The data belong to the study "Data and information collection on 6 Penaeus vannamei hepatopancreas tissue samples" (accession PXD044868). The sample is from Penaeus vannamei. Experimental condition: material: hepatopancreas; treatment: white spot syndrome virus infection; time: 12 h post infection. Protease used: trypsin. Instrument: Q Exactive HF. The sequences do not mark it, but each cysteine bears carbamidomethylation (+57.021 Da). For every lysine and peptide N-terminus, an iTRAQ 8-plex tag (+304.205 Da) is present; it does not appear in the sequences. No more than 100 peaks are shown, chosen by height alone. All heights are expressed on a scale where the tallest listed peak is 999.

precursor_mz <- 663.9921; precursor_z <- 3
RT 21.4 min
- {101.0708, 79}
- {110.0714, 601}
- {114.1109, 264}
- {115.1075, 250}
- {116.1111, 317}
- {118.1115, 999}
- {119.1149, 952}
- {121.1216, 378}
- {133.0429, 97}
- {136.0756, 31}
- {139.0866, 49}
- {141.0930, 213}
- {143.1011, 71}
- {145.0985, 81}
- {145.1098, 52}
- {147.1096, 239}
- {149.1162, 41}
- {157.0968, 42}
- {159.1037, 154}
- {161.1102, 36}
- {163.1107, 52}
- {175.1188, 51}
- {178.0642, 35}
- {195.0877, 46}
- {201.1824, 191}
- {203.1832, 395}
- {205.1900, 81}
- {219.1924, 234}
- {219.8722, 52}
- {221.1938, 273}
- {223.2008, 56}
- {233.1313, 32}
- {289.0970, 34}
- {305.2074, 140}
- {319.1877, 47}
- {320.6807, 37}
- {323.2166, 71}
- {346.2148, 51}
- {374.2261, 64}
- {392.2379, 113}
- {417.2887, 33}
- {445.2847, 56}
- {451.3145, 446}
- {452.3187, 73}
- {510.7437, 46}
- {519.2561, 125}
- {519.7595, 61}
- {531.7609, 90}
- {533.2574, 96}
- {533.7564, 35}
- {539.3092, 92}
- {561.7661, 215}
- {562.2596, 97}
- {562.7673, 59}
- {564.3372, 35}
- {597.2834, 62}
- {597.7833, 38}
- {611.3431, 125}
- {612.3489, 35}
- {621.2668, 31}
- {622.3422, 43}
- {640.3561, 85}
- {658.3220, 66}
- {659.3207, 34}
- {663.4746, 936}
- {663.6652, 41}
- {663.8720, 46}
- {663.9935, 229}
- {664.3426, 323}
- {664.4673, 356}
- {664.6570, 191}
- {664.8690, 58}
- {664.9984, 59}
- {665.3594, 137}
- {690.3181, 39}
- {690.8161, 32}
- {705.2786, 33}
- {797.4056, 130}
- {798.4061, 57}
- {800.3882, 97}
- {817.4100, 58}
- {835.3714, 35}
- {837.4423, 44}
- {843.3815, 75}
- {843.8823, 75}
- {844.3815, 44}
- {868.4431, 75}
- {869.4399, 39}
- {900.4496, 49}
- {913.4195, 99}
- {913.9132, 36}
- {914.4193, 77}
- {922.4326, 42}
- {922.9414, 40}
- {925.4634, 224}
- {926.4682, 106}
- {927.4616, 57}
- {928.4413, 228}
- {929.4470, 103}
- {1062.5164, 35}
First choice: SFTCQHGAGECK [99%]
Chemical formula: C69[13C]14H132N24[15N]2O26S2
Calculated monoisotopic mass: 1988.9658 Da
Error: -5.7 ppm
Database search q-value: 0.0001
Residues whose order the peaks leave open: G9-E10
Ion assignments:
* 101.0708 = immonium Q
* 110.0714 = immonium H
* 114.1109 = reporter ion
* 115.1075 = reporter ion
* 116.1111 = reporter ion
* 118.1115 = reporter ion
* 119.1149 = reporter ion
* 121.1216 = reporter ion
* 133.0429 = immonium C(cam)
* 392.2379 = b1
* 451.3145 = y1
* 452.3187 = y1 13C
* 531.7609 = y7++
* 533.2574 = b6++
* 533.7564 = b6++ 13C
* 539.3092 = b2
* 561.7661 = b7++
* 597.2834 = b8++
* 597.7833 = b8++ 13C
* 611.3431 = y2
* 612.3489 = y2 13C
* 622.3422 = b3-H2O
* 640.3561 = b3
* 658.3220 = prec-NH3+++
* 663.9935 = prec+++
* 690.3181 = b10++
* 690.8161 = b10++ 13C
* 797.4056 = y4
* 798.4061 = y4 13C
* 800.3882 = b4
* 868.4431 = y5
* 869.4399 = y5 13C
* 900.4496 = a5
* 925.4634 = y6
* 926.4682 = y6 13C
* 928.4413 = b5
* 929.4470 = b5 13C
* 1062.5164 = y7